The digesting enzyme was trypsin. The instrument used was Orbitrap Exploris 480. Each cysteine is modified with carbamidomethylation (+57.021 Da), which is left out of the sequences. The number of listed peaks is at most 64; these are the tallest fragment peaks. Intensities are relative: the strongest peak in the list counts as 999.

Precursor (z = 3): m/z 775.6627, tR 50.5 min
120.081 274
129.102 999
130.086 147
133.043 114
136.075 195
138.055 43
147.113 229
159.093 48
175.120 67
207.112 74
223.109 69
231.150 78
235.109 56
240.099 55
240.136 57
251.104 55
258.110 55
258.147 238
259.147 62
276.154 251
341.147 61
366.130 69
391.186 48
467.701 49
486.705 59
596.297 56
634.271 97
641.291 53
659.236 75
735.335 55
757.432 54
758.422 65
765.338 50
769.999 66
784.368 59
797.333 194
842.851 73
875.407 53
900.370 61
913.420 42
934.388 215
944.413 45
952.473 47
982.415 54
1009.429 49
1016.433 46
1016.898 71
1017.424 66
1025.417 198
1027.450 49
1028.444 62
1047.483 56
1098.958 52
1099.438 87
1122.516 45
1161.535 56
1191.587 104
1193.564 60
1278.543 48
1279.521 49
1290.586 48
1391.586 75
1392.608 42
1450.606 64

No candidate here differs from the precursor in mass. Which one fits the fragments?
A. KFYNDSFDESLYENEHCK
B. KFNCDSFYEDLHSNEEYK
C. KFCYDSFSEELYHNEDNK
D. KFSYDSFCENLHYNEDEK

D (KFSYDSFCENLHYNEDEK). Matched fragment ions of the b and y series: 4 for A, 3 for B, 4 for C and 17 for D.

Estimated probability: 99%
Fragment assignments:
- 120.081: Imm-F
- 129.102: y1-18
- 130.086: y1-17
- 133.043: Imm-C(cam)
- 136.075: Imm-Y
- 147.113: y1
- 207.112: int(FS-28)
- 223.109: int(SY-28)
- 235.109: int(FS)
- 251.104: int(SY)
- 258.147: y2-18
- 259.147: b2-17
- 276.154: y2
- 366.130: int(SYD)
- 391.186: y3
- 467.701: y7^2+
- 634.271: y5
- 641.291: b5
- 769.999: prec-17^3+
- 797.333: y6
- 842.851: y13^2+
- 875.407: b7
- 900.370: y14^2+
- 934.388: y7
- 1016.898: b16-17^2+
- 1017.424: b8-18
- 1025.417: b16^2+
- 1047.483: y8
- 1098.958: y17^2+
- 1161.535: y9
- 1391.586: b11
- 1450.606: y11